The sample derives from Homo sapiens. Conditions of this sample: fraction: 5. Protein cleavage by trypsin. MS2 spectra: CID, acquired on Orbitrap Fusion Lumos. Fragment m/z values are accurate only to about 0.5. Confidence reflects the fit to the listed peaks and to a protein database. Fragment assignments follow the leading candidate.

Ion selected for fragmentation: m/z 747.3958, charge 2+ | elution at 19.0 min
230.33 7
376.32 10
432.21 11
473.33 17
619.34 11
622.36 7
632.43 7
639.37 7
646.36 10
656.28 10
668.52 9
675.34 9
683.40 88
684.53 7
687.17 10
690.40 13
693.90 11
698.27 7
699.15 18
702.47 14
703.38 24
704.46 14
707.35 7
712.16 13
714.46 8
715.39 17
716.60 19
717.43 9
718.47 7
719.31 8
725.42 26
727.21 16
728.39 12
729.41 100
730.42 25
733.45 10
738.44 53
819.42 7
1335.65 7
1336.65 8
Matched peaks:
- 376.32: y1
- 432.21: b2
- 473.33: y2
- 675.34: b4 or y4
- 714.46: b5-H2O
- 715.39: b5-NH3
- 738.44: precursor-H2O++
Peptide call: [TMT6plex]-SDENGSTTPK[TMT6plex]
Reliability: 0.75
Next best: something unlisted, probability 0.25